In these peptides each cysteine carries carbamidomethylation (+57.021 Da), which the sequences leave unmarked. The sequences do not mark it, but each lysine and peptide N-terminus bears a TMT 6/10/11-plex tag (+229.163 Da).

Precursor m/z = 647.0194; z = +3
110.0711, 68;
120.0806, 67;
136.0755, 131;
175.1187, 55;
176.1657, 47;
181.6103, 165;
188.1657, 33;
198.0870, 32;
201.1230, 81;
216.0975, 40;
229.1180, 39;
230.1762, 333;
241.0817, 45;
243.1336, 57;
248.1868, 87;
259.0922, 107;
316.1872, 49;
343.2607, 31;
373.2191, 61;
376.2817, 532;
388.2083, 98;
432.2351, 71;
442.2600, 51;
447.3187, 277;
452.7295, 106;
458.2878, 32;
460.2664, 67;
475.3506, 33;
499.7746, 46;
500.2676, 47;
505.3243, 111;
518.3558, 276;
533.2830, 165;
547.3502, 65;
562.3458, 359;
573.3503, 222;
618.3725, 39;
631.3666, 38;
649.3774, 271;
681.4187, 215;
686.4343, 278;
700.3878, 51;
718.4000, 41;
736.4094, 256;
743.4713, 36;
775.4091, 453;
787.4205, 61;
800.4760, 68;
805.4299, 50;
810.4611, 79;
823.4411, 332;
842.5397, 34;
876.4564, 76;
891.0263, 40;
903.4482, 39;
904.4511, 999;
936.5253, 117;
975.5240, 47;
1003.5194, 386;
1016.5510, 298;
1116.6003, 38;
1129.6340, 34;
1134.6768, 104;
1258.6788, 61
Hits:
#1 SDTLEEVLSSSGEK [high, 99%]
Theoretical neutral mass: 1938.0199 Da | Precursor error: +8.5 ppm | Explained intensity: 55% | Protein match: Uncharacterized protein YqjD (yqjD, P64583) | Position in protein: 18-31 | Protein's organism: Escherichia coli | Neutral mass: 1938.036 Da | Specificity: one end was not made by the enzyme | Residues whose order the peaks leave open: S1-D2, L4-E5
Ion assignments:
int LS 201.12
int EV 229.12
int EE-H2O 241.08
int LE 243.13
int EE 259.09
y4-H2O²⁺ 316.19
y1 376.28
b2 432.24
y2 505.32
b3 533.28
y3 562.35
y4-H2O 631.37
y4 649.38
y5-H2O 718.40
y5 736.41
b5 775.41
y6-H2O 805.43
y6 823.44
a6 876.46
b6 904.45
y7 936.53
a7 975.52
b7 1003.52
b8 1116.60

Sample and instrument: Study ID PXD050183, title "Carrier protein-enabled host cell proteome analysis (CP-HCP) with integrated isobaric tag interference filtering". The origin of the sample is Escherichia coli. Conditions of this sample: strain: DH5-alpha; material: cell lysate digest; medium: LB broth. The peptides result from digestion with trypsin. Note that the data were acquired on Orbitrap Fusion with HCD fragmentation.